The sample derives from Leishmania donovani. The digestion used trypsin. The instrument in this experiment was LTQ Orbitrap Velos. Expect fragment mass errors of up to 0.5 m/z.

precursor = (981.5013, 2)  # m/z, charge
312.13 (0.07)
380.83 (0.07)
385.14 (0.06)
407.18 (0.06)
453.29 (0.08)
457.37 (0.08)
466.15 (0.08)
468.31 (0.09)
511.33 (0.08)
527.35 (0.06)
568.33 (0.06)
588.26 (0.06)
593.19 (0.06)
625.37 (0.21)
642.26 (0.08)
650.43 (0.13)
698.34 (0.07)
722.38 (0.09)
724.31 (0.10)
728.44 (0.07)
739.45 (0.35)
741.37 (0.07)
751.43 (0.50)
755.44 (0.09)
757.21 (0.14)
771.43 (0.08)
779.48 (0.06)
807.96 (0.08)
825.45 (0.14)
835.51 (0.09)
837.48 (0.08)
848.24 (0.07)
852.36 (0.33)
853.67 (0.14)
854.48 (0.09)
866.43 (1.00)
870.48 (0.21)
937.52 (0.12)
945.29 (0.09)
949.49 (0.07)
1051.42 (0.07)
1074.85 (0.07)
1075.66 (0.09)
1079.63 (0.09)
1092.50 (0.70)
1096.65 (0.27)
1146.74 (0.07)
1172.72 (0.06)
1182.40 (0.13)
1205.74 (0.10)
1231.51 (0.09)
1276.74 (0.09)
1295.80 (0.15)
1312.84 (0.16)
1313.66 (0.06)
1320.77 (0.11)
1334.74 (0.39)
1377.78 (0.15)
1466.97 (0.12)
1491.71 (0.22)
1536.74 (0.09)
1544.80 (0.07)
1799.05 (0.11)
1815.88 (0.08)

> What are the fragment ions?
650.43 → y6
751.43 → y7
866.43 → y8
1092.50 → y10
1205.74 → y11
1320.77 → y12
1377.78 → y13
1491.71 → y14
642.26 → b6
870.48 → b8
1096.65 → b10
1312.84 → b12
1815.88 → b17
1075.66 → y10-NH3
453.29 → b4-H2O
568.33 → b5-NH3
625.37 → b6-NH3
739.45 → b7-H2O
852.36 → b8-H2O
1079.63 → b10-NH3
1536.74 → b15-H2O
1313.66 → b12 M+1

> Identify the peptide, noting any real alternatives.
EVLENGDIIIDTGNANFK, probability 0.99

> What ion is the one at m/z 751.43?
It is y7 at m/z 751.43: the last 7 residues (TGNANFK), charge 1+.